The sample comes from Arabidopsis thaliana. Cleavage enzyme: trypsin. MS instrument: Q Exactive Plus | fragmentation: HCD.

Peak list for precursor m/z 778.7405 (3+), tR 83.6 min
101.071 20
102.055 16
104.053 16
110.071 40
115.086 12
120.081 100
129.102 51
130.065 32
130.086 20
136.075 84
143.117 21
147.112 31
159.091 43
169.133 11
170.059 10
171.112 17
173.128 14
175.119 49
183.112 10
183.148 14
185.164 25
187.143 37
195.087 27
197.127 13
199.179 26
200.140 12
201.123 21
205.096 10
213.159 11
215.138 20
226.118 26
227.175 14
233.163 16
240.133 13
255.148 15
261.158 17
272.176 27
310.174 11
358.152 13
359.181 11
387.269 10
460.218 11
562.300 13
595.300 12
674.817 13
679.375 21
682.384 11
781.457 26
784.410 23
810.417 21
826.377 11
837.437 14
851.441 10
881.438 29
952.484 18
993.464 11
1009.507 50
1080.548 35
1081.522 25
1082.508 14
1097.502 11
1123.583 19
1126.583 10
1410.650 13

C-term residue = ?
R, arginine.

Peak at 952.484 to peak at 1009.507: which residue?
They sit 57.023 apart, and that matches glycine (G) (residue mass 57.021).

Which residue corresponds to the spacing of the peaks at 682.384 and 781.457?
Taking the difference yields 99.073, in agreement with valine (V), residue mass 99.068.

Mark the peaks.
y1 +R = 175.119; y3 +LV = 387.269; y5 +YE = 679.375; y6 +M = 810.417; y7 +A = 881.438; y8 +A = 952.484; y9 +G = 1009.507; y10 +A = 1080.548; b6 = 682.384; b7 +V = 781.457; b11 = 1123.583; b11++ = 562.300; imm. E = 102.055; imm. M = 104.053; imm. Y = 136.075

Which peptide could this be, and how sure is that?
K(gg)VSGPVVVADGMAGAAMYELVR
How sure: high, 90%
Other candidates: none

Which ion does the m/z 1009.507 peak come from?
That peak, m/z 1009.507, is y9: the last 9 residues (GAAMYELVR), charge 1+.

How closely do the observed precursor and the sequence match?
Error in ppm: +5.3 (calculated m/z 778.7363).